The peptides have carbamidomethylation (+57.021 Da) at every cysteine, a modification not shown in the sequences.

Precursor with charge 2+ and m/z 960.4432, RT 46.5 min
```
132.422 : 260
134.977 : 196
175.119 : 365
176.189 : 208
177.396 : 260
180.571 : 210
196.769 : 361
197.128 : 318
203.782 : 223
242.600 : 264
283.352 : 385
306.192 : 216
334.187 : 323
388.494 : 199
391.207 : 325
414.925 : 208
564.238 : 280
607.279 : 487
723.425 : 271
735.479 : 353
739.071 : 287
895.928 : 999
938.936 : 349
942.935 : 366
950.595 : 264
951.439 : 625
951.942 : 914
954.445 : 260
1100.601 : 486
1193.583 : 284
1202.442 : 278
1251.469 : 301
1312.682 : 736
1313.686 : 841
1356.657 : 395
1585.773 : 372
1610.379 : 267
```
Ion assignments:
175.12: y1
954.45: y8
1356.66: y12
895.93: y15++
564.24: b4
1193.58: b11
951.44: prec-H2O++
951.94: prec-NH3++
Matches:
  EYRDLTTSGAVTQCYR 90%
PTMs: only the fixed ones | Monoisotopic mass: 1918.8843 Da | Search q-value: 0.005 | Precursor neutral mass: 1918.872 Da | Residues the ladder does not order: Y2-D4, L5-S8, G9-V11, T12-Y15

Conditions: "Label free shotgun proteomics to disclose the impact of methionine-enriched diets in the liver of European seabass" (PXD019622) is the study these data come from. Organism: Dicentrarchus labrax. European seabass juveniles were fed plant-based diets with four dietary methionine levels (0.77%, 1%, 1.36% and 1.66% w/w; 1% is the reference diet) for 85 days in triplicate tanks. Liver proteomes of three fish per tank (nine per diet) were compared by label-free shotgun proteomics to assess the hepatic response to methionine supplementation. Sample conditions: material: liver; time: 85 days of feeding. Digestion: trypsin. Measurements were performed with Q Exactive as the instrument.